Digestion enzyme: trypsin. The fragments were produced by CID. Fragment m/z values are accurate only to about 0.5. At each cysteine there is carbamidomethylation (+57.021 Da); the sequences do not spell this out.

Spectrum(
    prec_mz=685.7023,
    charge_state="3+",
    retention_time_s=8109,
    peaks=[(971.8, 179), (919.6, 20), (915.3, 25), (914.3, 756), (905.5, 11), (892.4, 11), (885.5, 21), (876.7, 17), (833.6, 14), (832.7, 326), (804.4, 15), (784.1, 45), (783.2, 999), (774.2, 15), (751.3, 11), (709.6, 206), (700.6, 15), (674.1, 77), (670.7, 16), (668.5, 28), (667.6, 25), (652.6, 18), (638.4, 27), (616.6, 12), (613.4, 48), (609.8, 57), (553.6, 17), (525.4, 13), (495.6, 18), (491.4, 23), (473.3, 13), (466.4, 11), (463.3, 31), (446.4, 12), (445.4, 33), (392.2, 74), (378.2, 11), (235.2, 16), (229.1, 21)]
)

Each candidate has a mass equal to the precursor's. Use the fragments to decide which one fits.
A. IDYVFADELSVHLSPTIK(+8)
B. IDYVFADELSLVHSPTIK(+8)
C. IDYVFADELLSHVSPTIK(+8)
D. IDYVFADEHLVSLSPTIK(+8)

C, sequence IDYVFADELLSHVSPTIK(+8). The number of matched b and y ions is 14 for A, 14 for B, 16 for C and 13 for D.

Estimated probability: 0.99
Ions assigned:
ion	m/z
b2	229.1
b3	392.2
a4	463.3
b4	491.4
y16³⁺	609.8
b5	638.4
y12²⁺	674.1
y13²⁺ or b6	709.6
y14²⁺	783.2
y15²⁺	832.7
b16-H2O²⁺	885.5
y16²⁺	914.3
y17²⁺	971.8